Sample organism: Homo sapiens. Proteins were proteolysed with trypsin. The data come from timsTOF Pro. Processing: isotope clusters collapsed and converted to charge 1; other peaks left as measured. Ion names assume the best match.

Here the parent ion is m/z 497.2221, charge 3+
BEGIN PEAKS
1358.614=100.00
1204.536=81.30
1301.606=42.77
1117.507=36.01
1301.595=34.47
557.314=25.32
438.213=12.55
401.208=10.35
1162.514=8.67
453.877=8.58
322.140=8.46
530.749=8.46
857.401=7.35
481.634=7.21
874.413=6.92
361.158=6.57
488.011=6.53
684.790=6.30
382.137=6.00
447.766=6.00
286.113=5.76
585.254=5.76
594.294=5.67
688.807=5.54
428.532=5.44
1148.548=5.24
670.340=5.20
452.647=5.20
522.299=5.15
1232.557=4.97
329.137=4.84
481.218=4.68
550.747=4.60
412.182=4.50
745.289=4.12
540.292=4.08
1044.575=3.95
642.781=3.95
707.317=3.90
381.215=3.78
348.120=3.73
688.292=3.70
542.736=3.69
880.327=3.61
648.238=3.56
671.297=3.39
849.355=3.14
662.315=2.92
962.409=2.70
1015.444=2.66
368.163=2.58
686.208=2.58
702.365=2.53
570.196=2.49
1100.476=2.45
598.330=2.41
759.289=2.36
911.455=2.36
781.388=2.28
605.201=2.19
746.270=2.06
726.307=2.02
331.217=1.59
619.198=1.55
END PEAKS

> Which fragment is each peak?
- y2, 331.217
- y9^2+, 530.749
- y4-NH3, 540.292
- y10-NH3^2+, 550.747
- y4, 557.314
- y12-NH3^2+, 642.781
- y13-NH3^2+, 671.297
- y7-NH3, 857.401
- y7, 874.413
- y10-NH3, 1100.476
- y10, 1117.507
- y11, 1204.536
- y12, 1301.595
- y13, 1358.614

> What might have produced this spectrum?
MGPSGGEGMEPERR (prob. 99%)

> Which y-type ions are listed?
y2, y4, y7, y9, y10, y11, y12 and y13.

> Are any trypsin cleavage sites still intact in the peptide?
1 in total, after R13.

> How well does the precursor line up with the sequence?
Referenced to the computed m/z of 497.2223, the error is -0.3 ppm.

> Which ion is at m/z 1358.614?
m/z 1358.614: y13, the last 13 residues (GPSGGEGMEPERR), charge 1+.